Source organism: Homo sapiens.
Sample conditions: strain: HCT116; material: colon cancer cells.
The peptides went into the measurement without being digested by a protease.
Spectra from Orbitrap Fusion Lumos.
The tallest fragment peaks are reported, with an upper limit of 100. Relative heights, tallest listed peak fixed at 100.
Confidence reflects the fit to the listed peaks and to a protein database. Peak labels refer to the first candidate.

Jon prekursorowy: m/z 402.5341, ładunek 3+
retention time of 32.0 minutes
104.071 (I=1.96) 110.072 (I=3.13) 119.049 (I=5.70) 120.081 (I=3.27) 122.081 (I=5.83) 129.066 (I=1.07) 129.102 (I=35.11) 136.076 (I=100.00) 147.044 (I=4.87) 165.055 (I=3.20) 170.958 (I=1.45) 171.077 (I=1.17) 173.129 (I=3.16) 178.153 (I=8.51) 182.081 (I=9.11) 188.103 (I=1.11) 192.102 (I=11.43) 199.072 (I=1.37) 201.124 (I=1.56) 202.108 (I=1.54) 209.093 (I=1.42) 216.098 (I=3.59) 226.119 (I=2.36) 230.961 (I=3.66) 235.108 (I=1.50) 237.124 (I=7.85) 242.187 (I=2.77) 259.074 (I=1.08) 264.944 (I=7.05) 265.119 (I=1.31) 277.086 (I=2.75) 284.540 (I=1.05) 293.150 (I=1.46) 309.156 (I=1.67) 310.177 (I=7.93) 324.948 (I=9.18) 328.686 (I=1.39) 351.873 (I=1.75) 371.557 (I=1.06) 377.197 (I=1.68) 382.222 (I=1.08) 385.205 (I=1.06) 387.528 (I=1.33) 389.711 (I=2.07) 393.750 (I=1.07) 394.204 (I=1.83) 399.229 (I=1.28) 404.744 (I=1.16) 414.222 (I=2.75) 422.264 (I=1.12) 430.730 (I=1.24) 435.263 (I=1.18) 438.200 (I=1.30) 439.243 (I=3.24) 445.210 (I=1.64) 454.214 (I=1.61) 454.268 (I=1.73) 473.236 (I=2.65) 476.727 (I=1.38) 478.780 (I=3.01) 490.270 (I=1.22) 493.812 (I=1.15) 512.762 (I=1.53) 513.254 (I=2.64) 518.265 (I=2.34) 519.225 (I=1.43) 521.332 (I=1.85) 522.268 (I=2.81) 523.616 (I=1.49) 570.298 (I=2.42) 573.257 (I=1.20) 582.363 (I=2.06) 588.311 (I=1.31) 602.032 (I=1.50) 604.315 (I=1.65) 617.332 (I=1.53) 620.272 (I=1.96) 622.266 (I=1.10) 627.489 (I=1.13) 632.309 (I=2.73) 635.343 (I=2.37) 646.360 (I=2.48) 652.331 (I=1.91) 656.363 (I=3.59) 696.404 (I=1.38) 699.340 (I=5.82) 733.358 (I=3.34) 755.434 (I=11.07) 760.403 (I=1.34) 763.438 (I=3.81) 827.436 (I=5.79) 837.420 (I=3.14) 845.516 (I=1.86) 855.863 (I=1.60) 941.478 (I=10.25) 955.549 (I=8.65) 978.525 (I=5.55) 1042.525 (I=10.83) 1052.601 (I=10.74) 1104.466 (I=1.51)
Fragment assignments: 136.08 is Imm-Y; 182.08 is y1; 237.12 is a2; 265.12 is b2; 293.15 is y2-NH3; 310.18 is y2; 382.22 is y6-CH4SO²⁺; 414.22 is y6²⁺; 473.24 is int TNKE; 512.76 is b8²⁺; 513.25 is y8-NH3²⁺; 518.27 is int KEM(ox)L; 519.23 is int NKEM(ox); 570.30 is y4; 635.34 is y5-CH4SO; 699.34 is y5; 763.44 is y6-CH4SO; 827.44 is y6; 941.48 is y7; 978.53 is y8-CH4SO; 1042.53 is y8
ID: YTNKEM(ox)LKY (prob. 99%)
Chemical formula: C54H84N12O17S | Precursor error: +0.5 ppm | Share of listed intensity explained: 44% | Bond coverage: 7 of 8 | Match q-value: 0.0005 | From protein: 3'-5' RNA helicase YTHDC2 (YTHDC2, Q9H6S0) | Protein's organism: Homo sapiens | Order not fixed by the main ion series: M6-L7